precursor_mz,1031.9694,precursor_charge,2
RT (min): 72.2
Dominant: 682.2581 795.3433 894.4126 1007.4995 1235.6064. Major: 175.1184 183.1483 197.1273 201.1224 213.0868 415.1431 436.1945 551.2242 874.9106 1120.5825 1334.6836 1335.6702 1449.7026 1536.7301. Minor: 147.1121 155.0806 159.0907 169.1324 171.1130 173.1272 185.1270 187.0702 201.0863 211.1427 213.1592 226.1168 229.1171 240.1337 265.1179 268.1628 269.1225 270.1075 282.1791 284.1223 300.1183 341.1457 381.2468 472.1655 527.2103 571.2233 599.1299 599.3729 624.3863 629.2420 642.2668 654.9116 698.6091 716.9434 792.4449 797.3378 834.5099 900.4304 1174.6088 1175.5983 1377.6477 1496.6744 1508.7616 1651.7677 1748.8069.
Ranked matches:
* GEAGPDSDVDILVIMDC[Carbamidomethyl]TR (90%)
Modified residues: carbamidomethylation on C17 | Elemental formula: C84H139N23O33S2 | Precursor error: -5.1 ppm | Bonds covered: 15 of 18 | Order not shown by the fragments: G1-E2, A3-G4, C17-T18
Peak labels:
ion	m/z
y1	175.12
y3	436.19
y4	551.22
y5	682.26
y6	795.34
y7	894.41
y8	1007.50
y9	1120.58
y10	1235.61
y11	1334.68
y12	1449.70
y13	1536.73
y14	1651.77
y15	1748.81
y15²⁺	874.91
b2	187.07
b6	527.21
GP internal	155.08
EA internal	201.09
DI-CO internal	201.12
PD internal	213.09
LV internal	213.16
AGP internal	226.12
DI internal	229.12
GPD internal	270.11
PDS internal	300.12
AGPD internal	341.15
PDSD internal	415.14
PDSDVD internal	629.24

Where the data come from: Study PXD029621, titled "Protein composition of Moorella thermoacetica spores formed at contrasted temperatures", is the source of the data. Taxonomy: Moorella thermoacetica ATCC 39073. Experimental condition: strain: ATCC 39073; material: spores; treatment: sporulation at 55 °C; medium: meat liver agar; extract: total spore protein extract. Proteins were subjected to digestion with trypsin. MS instrument: Exactive Plus | fragmentation: HCD.